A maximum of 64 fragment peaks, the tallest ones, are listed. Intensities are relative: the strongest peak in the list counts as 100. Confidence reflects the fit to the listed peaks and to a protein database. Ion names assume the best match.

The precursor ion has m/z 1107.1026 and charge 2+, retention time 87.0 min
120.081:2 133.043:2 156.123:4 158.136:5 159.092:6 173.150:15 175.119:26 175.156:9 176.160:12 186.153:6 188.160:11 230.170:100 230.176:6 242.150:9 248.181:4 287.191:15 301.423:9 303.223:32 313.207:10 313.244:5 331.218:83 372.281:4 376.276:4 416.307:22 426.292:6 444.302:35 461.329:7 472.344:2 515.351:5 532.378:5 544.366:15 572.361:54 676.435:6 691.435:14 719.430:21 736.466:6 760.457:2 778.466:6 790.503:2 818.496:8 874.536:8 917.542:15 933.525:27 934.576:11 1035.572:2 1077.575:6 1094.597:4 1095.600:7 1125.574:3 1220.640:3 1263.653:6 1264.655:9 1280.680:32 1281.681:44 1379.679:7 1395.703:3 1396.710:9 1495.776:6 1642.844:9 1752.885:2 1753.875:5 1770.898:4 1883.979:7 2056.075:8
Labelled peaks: 230.170 = cleaved tag, 331.218 = b1, 572.361 = b3, 1281.681 = y9 M+1, 444.302 = b2, 1280.680 = y9, 303.223 = a1, 933.525 = b6, 416.307 = a2, 719.430 = b4, 544.366 = a3, 917.542 = y7-17, 691.435 = a4, 1264.655 = y9-17 M+1, 242.150 = IQ internal, 818.496 = b5, 1077.575 = y8-17, 736.466 = y5, 1263.653 = y9-17, 159.092 = imm(W), 426.292 = b2-18, 1753.875 = y13-17 M+1, 1094.597 = y8, 1395.703 = y10, 790.503 = a5, 760.457 = PTGFK(tmt) internal, 1752.885 = y13-17, 120.081 = imm(F), 133.043 = imm(C(cam))
Hits:
1) (tmt)-TIQFVDWC(cam)PTGFK(tmt)VG (firm, 99%)
Molecular formula: C98[13C]8H159N21[15N]2O26S; Mass error: +6.8 ppm; Share of listed intensity explained: 69%; Bonds covered: 8 of 14; Termini: one end was not made by the enzyme

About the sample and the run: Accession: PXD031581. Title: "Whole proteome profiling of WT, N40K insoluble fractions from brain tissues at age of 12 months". Derived from Mus musculus. Enzymatic digestion was performed using trypsin. Spectra from Q Exactive HF, fragmentation method HCD.